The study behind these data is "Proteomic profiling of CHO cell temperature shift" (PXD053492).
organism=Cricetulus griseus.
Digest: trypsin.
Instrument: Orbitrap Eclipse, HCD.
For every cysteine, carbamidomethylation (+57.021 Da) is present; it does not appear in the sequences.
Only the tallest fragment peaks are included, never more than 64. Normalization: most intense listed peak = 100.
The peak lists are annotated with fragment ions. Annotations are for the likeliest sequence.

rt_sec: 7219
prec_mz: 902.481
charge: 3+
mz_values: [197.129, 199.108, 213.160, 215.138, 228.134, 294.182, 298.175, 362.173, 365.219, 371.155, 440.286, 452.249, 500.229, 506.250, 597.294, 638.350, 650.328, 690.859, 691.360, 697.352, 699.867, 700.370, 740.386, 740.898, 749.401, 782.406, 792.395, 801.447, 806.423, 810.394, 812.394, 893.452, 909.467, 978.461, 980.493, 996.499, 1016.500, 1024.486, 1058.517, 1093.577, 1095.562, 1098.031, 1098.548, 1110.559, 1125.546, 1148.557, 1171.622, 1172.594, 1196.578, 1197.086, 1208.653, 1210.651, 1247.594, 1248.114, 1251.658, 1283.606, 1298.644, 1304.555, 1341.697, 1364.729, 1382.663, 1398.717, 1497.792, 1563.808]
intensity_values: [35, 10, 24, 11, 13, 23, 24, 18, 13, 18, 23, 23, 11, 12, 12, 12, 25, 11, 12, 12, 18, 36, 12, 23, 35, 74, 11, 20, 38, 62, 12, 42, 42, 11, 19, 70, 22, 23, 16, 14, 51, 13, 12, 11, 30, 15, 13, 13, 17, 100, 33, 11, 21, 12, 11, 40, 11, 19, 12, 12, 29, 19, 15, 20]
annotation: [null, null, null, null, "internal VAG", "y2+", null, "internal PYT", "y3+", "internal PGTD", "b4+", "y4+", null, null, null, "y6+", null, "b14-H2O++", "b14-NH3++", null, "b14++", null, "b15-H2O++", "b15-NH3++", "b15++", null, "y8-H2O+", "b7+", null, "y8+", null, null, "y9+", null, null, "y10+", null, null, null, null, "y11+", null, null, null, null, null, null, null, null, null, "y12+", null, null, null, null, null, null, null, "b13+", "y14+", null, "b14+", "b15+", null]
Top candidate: KPTLPYTPGTDVAGVIVSVGDSVSAFK
Estimated probability: 99%
Modified residues: none | Molecular formula: C123H197N29O39 | Backbone bonds with an ion: 13 of 26 | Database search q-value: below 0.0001 | Precursor neutral mass: 2704.421 Da
Likely interfering peptide: LTTPTYGDLNHLVSATMSGVTTCLR (3+), giving b2+ 215.138, y5+ 650.328, y8+ 893.452, y9+ 1024.486, y11+ 1196.578, y12+ 1283.606